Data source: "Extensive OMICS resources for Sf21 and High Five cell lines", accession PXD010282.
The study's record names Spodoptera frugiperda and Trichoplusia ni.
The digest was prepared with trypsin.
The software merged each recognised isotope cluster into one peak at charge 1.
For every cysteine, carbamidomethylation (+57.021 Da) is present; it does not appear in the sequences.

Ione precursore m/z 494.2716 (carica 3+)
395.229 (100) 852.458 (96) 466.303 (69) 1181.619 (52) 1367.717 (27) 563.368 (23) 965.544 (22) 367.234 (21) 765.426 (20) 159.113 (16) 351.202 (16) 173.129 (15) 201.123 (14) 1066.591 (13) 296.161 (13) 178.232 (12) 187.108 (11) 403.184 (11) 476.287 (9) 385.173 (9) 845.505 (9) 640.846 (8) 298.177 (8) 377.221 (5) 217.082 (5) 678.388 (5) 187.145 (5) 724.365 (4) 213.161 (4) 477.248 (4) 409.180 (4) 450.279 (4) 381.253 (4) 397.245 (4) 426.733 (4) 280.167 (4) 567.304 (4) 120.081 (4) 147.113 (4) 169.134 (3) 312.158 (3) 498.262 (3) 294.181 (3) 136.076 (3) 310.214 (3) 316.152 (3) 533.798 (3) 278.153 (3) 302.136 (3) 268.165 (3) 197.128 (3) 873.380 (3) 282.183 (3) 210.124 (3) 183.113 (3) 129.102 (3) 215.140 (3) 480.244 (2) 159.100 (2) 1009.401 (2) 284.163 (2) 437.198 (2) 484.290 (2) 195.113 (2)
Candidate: ISVDTISSDIRFK, probability 0.99
Monoisotopic mass: 1479.7933 Da
Precursor error: -0.2 ppm
Explained intensity: 52%
Cleavages seen: 12 of 12
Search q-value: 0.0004
Protein match: Dolichyl-diphosphooligosaccharide--protein glycosyltransferase subunit 1 (LOC113496782, A0A7E5VU81)
Protein positions: 30-42
Termini: one end was not made by the enzyme
Order taken from the database: none
Matched peaks:
147.113 y1
294.181 y2
450.279 y3
563.368 y4
678.388 y5
765.426 y6
852.458 y7
426.733 y7 2+
965.544 y8
1066.591 y9
533.798 y9 2+
1181.619 y10
640.846 y11 2+
1367.717 y12
201.123 b2
129.102 y1-H2O
183.113 b2-H2O
173.129 a2
159.113 SV-CO internal
187.108 SV internal
187.145 TI-CO internal
197.128 TI-H2O internal
215.140 TI internal
217.082 DT internal
302.136 SVD internal
316.152 VDT internal
403.184 SVDT internal
120.081 Imm-F